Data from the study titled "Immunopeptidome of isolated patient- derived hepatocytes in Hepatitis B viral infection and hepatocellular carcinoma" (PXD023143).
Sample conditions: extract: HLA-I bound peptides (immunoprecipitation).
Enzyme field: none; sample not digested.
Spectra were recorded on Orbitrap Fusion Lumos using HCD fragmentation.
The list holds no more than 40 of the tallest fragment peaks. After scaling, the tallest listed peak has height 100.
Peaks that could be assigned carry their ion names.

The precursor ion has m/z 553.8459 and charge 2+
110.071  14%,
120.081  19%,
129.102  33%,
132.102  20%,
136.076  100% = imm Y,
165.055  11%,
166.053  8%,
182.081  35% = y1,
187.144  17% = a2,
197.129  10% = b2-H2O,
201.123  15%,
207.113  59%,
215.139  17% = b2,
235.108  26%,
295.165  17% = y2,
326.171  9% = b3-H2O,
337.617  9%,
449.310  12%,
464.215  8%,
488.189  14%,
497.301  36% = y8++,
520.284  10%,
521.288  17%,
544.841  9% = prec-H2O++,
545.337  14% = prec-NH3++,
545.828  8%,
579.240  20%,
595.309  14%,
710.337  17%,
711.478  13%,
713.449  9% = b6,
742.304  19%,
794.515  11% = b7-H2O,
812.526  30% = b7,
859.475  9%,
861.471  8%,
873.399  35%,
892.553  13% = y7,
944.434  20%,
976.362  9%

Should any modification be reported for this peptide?
No modifications to list.

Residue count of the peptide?
Length: 9 residues.

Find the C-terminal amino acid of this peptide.
Y (tyrosine).

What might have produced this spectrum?
LTEKLKVLY
Est. probability: 99%

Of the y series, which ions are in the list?
y1, y2, y7 and y8.

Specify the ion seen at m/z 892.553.
m/z: 892.553 | Ion: y7 | Description: the last 7 residues (EKLKVLY), charge 1+